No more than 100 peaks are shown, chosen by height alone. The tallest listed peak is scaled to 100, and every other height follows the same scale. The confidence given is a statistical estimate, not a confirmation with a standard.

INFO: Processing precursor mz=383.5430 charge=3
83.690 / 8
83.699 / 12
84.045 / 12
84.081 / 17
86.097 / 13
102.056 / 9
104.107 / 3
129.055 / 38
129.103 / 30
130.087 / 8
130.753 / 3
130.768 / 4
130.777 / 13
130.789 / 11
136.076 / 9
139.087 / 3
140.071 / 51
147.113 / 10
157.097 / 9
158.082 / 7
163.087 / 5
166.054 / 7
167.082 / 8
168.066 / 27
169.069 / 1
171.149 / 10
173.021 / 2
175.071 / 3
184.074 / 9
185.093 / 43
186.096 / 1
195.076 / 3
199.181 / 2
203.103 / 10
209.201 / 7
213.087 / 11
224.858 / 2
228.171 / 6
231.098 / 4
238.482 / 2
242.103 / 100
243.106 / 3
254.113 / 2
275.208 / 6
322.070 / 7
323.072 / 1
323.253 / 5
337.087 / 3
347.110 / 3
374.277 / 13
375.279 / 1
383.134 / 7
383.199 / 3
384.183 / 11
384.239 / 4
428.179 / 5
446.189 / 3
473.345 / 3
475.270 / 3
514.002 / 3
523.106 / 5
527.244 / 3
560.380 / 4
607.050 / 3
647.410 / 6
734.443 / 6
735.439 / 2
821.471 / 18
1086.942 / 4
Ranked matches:
* ETPSSSSVVKK, very high
Modified residues: none; Mass error: -1.1 ppm; Intensity explained: 25%; Cleavages seen: 9 of 10; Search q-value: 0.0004; Source protein: Phosphatidate phosphatase LPIN1 (LPIN1, Q14693); Organism: Homo sapiens; Precursor neutral mass: 1147.607 Da
Identified fragments:
Imm-E-H2O 84.045
Imm-K-NH3 84.081
a1 102.056
y1-H2O 129.103
y1-NH3 130.087
y1 147.113
a2 203.103
b2-H2O 213.087
b2 231.098
y2 275.208
y3 374.277
y3 iso1 375.279
y4 473.345
y5 560.380
y6 647.410
y7 734.443
y8 821.471

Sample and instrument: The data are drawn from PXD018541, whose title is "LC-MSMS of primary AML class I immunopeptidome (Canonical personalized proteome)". Taxonomy: Homo sapiens. Recorded for this sample: material: leukemic blasts; clinical group: acute myeloid leukemia; extract: MHC class I peptides. Proteolytic digestion was not part of the sample preparation. Mass spectrometer: Q Exactive HF.